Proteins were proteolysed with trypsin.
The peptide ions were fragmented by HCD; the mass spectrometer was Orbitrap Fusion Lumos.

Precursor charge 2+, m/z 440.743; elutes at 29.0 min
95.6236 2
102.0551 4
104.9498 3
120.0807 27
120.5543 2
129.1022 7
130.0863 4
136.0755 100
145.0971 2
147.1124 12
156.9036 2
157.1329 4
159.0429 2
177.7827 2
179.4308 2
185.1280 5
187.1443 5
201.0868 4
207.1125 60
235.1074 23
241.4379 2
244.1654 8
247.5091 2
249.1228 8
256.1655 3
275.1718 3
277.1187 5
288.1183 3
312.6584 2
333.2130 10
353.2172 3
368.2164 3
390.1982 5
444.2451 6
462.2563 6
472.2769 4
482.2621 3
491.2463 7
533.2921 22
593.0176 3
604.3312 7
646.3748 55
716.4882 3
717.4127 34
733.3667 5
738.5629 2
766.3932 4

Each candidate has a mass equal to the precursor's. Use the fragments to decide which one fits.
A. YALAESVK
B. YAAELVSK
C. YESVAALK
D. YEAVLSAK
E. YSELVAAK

Answer: A
Series b and y, matched ions: 7 for A, 5 for B, 2 for C, 2 for D and 2 for E.

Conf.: 0.99
Peak labels: {"y1": 147.11, "y3": 333.21, "y4": 462.26, "y5": 533.29, "y6": 646.37, "y7": 717.41, "b2": 235.11, "y1-H2O": 129.10, "y1-NH3": 130.09, "y4-H2O": 444.25, "a2": 207.11, "AL-CO internal": 157.13, "AL internal": 185.13, "AE internal": 201.09, "ALA internal": 256.17, "AES internal": 288.12, "immonium E": 102.06, "immonium Y": 136.08}